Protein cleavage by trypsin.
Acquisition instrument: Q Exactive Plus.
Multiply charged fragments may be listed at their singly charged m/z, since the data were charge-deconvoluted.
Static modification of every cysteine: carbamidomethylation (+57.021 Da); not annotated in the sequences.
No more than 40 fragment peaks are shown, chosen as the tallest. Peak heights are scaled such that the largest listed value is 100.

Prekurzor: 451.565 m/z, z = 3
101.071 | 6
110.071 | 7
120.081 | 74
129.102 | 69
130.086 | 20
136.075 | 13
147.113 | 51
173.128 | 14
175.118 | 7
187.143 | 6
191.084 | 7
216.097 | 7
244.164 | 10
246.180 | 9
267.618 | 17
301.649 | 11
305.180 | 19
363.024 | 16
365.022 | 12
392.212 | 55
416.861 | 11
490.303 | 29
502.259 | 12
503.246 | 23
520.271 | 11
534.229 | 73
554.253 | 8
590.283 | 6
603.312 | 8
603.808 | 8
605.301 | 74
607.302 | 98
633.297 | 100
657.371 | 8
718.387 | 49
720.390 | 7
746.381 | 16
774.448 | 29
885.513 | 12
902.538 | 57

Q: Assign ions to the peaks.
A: Imm-Q (101.071), Imm-F (120.081), y1-18 (129.102), y1-17 (130.086), y1 (147.113), SQ internal (216.097), b4^2+ (267.618), y3 (305.180), y4 (392.212), y5-18 (502.259), y5-17 (503.246), y5 (520.271), b4 (534.229), y11^2+ (603.312), y11^2+ iso1 (603.808), a5 (605.301), y6 (607.302), b5 (633.297), a6 (718.387), y7 (720.390), b6 (746.381)

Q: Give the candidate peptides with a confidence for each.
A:
- FDRDVLSQSGTK, high

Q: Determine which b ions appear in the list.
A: b4, b5 and b6.

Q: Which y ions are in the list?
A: y1, y3, y4, y5, y6, y7 and y11.

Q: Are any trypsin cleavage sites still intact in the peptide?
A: Total missed: 1 (after R3).